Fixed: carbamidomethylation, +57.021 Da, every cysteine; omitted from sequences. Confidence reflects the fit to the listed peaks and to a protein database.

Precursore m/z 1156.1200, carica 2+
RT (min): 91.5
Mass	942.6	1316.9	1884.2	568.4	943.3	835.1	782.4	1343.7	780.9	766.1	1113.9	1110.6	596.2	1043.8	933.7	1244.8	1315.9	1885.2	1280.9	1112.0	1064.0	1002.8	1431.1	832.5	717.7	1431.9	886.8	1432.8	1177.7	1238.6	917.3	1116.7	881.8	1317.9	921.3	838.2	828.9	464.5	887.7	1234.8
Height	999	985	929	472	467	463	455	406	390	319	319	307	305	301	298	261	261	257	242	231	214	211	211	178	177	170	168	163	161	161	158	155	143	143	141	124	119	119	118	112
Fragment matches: 886.8 -> y_8, 1116.7 -> y_10, 1244.8 -> y_11, 1315.9 -> y_12, 1431.1 -> y_13, 780.9 -> y_14²⁺, 881.8 -> b_8, 1177.7 -> b_11-H2O, 887.7 -> y_8 13C, 1431.9 -> y_13 13C
Call: SDLIPLLEN[+0.9840]AKDDAVLESVIR (60%)
Precursor neutral mass: 2310.225 Da

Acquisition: The sample derives from Drosophila melanogaster. For digestion, trypsin was used. Acquisition details: instrument LTQ Orbitrap Elite, fragmentation CID. Fragment tolerance: 0.5 m/z.